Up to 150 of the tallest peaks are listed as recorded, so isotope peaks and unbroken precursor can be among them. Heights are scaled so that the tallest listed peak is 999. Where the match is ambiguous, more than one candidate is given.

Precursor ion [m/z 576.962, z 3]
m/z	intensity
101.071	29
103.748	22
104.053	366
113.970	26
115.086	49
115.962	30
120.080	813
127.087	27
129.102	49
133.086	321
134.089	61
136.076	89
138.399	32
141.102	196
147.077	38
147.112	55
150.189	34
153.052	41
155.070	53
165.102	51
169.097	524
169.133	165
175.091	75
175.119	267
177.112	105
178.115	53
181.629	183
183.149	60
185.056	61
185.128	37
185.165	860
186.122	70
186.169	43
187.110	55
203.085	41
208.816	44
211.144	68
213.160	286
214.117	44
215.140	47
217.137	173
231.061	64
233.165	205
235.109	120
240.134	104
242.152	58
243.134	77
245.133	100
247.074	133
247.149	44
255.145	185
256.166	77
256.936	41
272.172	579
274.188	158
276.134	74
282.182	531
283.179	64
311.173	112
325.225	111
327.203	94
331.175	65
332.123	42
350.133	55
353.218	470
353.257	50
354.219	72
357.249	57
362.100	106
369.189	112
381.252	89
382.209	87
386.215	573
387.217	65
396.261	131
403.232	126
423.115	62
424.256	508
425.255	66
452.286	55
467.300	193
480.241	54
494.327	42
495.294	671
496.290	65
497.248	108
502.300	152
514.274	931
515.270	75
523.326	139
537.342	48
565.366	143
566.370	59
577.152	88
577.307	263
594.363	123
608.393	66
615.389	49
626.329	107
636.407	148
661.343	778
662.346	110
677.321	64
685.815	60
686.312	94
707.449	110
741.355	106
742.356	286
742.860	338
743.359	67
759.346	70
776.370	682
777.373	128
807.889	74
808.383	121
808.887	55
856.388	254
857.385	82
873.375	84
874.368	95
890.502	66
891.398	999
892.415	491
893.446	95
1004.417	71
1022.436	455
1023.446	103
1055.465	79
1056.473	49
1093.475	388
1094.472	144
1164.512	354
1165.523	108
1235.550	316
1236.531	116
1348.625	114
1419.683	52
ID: VLPALAAAMDDFQNPR
Chance of being right: 0.99
Calculated mass: 1727.8665 Da
Matched intensity: 65%
Bonds covered: 14 of 15
Residues whose order the peaks leave open: V1-L2
Matched peaks: y1 at 175.119, y2 at 272.172, y3 at 386.215, y4 at 514.274, y5 at 661.343, y5++ at 331.175, y6 at 776.370, y7 at 891.398, y8 at 1022.436, y9 at 1093.475, y10 at 1164.512, y11 at 1235.550, y12 at 1348.625, y13 at 1419.683, b2 at 213.160, b4 at 381.252, b6 at 565.366, b7 at 636.407, b8 at 707.449, y2-NH3 at 255.145, y3-NH3 at 369.189, y4-NH3 at 497.248, y6-NH3 at 759.346, y7-NH3 at 874.368, a2 at 185.165, a4 at 353.257, PA-CO internal at 141.102, PA internal at 169.097, AM-CO internal at 175.091, LP-CO internal at 183.149, AL internal at 185.128, AM internal at 203.085, LP internal at 211.144, AAA internal at 214.117, DD internal at 231.061, MD internal at 247.074, ALA internal at 256.166, FQ internal at 276.134, LPA internal at 282.182, ALAA internal at 327.203, PALA internal at 353.218, MDD internal at 362.100, PALAA internal at 424.256, PALAAA internal at 495.294, imm. Q at 101.071, imm. M at 104.053, imm. F at 120.080, a2 isotope at 186.169, PALA internal isotope at 354.219, y3 isotope at 387.217, PALAA internal isotope at 425.255, b6 isotope at 566.370, y5 isotope at 662.346, y6 isotope at 777.373, y8 isotope at 1023.446, y9 isotope at 1094.472, y10 isotope at 1165.523

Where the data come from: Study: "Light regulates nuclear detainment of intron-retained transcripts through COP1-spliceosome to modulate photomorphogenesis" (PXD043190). The sample is from Arabidopsis thaliana. Conditions of this sample: genotype: DCS3 overexpression (HA tag); treatment: immunoprecipitation bait DCS3 (HA tag). Cleaved with trypsin. Note that the data were acquired on Orbitrap Fusion with HCD fragmentation.